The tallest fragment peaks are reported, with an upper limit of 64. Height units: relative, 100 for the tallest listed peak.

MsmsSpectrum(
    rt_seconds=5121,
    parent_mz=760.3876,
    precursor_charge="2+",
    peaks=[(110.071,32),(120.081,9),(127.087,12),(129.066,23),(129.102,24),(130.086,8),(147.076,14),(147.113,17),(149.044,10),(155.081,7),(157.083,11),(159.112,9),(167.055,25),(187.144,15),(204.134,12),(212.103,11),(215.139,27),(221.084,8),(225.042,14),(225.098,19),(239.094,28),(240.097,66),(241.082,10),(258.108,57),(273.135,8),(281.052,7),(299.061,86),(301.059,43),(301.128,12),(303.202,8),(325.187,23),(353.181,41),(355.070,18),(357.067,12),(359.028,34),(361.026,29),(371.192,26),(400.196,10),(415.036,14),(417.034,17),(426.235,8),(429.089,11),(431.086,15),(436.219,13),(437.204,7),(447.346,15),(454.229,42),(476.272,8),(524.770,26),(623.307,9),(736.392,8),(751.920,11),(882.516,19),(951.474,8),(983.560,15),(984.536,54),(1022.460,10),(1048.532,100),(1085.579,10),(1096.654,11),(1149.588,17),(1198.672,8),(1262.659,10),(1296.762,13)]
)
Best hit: unknown
Neutral mass: 1518.761 Da

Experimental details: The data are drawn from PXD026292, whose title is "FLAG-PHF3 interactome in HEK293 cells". Species sampled: Homo sapiens. The protease here was trypsin. The instrument in this experiment was Q Exactive; ions were fragmented by HCD.